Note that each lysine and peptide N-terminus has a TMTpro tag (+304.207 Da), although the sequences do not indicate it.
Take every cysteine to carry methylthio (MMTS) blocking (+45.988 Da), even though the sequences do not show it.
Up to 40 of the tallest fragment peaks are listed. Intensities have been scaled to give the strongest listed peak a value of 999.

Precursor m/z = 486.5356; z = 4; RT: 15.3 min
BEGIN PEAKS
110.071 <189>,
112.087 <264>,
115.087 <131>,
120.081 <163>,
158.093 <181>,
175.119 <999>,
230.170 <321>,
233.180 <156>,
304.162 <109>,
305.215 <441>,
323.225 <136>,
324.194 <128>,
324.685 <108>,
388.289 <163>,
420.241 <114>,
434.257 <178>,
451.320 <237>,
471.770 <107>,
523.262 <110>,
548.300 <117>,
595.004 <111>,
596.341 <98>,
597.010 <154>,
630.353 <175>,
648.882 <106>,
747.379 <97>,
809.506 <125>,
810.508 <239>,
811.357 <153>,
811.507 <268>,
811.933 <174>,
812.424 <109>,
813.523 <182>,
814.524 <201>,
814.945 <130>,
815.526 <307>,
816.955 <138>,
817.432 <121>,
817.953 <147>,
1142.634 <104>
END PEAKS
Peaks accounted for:
112.09	immonium R-NH3
158.09	y1-NH3
175.12	y1
305.22	tag ion
324.19	b3²⁺
434.26	b1
630.35	b3-NH3
648.88	y9²⁺
Peptide candidates:
1. EGRPPEPTPAKR, high, 90%
Molecular formula: C73[13C]14H145N21[15N]4O24
Calculated mass: 1942.1245 Da
Precursor error: -5.8 ppm
Bonds covered: 3 of 11
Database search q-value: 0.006
Protein match: Serine/arginine repetitive matrix protein 2 (SRRM2, Q9UQ35)
Location: 2592-2603
Species: Homo sapiens
Precursor neutral mass: 1942.113 Da
Residues whose order the peaks leave open: G2-R3, P4-K11

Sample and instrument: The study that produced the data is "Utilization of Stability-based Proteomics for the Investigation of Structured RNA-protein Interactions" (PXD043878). The material is from Homo sapiens. Sample details: strain: LNCaP; material: nuclear lysate. Cleavage enzyme: trypsin. Note that the data were acquired on Orbitrap Exploris 480 with HCD fragmentation.